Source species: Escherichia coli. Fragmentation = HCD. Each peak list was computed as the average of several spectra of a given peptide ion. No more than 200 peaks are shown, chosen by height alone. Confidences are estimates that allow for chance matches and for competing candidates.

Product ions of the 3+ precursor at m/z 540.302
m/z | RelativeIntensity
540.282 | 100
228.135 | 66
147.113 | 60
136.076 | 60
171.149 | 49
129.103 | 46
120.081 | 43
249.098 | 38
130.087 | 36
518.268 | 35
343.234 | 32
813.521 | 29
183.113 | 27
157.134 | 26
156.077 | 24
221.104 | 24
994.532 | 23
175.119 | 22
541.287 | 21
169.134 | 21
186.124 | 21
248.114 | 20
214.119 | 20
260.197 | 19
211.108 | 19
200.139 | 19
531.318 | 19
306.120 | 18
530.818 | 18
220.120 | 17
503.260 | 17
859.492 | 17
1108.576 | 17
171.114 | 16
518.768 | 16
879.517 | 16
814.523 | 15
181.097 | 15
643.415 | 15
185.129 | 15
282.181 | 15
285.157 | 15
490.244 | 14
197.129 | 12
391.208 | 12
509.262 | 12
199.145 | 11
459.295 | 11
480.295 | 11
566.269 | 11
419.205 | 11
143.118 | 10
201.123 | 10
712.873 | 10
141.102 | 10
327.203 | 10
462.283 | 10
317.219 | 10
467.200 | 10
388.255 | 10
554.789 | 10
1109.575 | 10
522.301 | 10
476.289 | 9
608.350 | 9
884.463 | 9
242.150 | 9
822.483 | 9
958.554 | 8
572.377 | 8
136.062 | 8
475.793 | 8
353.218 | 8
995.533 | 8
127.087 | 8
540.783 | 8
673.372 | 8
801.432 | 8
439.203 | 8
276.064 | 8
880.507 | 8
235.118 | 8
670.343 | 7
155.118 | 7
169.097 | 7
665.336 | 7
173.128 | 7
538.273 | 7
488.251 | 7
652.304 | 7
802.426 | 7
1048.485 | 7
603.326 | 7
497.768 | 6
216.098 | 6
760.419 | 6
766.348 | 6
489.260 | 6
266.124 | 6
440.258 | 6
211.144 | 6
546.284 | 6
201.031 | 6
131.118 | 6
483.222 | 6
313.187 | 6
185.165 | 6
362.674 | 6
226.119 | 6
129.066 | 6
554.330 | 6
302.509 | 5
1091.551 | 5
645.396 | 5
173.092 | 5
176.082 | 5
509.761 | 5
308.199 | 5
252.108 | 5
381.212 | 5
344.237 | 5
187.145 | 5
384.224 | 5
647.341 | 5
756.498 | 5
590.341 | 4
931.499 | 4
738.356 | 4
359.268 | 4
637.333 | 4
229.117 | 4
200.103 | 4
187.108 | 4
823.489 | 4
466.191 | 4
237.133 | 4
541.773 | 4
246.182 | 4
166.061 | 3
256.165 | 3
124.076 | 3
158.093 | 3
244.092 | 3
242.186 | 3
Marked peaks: y1 +K 147.113; y2 +V 246.182; y3 +P 343.234; y4 +H 480.295; y5 +Q 608.350; y7 +TL 822.483; y8 +G 879.517; y8 2+ 440.258; y9 +N(deam) 994.532; y9 2+ 497.768; y10 +N 1108.576; y10 2+ 554.789; b2 +IN 228.135; b3 +V 327.203; y1-H2O 129.103; y1-NH3 130.087; y4-H2O 462.283; y9-NH3 2+ 489.260; y10-NH3 1091.551; y10-NH3 2+ 546.284; b2-NH3 211.108; b4-NH3 381.212; a2 200.139; internal NVA 285.157; y3 13C 344.237; y7 13C 823.489; y8 13C 880.507; y9 13C 995.533; y10 13C 1109.575
Proposed sequence: INVALNN(deam)GTLQHPVK
Confidence in the match: 99%
Could also be: none in contention
Chemical formula: C71H119N21O22; Share of listed intensity explained: 26%; Protein match: Small ribosomal subunit protein uS5 (rpsE, P0A7W1)